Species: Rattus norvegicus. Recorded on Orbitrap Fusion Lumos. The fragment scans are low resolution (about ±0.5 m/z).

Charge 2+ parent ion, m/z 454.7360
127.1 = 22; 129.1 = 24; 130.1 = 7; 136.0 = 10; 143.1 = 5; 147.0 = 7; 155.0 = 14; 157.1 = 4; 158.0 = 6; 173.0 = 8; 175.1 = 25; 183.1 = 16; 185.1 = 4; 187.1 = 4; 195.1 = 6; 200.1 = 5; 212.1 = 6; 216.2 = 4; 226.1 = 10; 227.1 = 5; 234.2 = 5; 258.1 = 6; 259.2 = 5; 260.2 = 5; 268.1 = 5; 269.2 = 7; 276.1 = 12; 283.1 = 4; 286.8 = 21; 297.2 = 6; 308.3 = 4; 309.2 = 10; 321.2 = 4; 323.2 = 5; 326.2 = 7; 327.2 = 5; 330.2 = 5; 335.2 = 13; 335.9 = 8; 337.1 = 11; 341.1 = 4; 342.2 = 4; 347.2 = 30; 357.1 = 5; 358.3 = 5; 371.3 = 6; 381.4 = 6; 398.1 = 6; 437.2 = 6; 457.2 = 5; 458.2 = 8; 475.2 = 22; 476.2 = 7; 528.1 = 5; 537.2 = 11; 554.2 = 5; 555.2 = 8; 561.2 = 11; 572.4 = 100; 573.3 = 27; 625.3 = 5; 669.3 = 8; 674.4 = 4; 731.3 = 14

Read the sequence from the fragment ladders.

Precursor at m/z 454.7360 and 2+, hence neutral mass 907.457 Da.

y series | from C-terminus | start H2O + H+ (19.018):
y1 175.1: +156.1 = R
y2 276.1: +101.0 = T
y3 347.2: +71.1 = A
y4 475.2: +128.0 = K/Q
y5 572.4: +97.2 = P
y6 669.3: +96.9 = P
Last y -> MH+ (whole peptide): 239.2 = unidentified residues

The b series goes from the N-terminus, and its starting value is a proton (1.007):
b? 183.1: +182.1 = unidentified residues
b? 337.1: +154.0 = perhaps G + P (order unknown)

Across the two ladders, b 183.1 to the complement of y 669.3: 57.1 = G

That gives <182.1>GPP(K/Q)ATR; these steps do not settle the rest.

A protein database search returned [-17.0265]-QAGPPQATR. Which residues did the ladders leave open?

The gap of 182.1 is [-17.0265]-QA, calculated 182.069.
Its calculated mass is 907.451 Da, and the precursor gives 907.457.

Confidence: 0.99
Matched peaks: 155.0 is a2, 157.1 is y1-18, 158.0 is y1-17, 175.1 is y1, 183.1 is b2, 212.1 is a3, 258.1 is y2-18, 276.1 is y2, 286.8 is y5^2, 309.2 is a4, 335.2 is y6^2, 337.1 is b4, 347.2 is y3, 457.2 is y4-18, 458.2 is y4-17, 475.2 is y4, 476.2 is y4 iso1, 554.2 is y5-18, 555.2 is y5-17, 572.4 is y5, 573.3 is y5 iso1, 669.3 is y6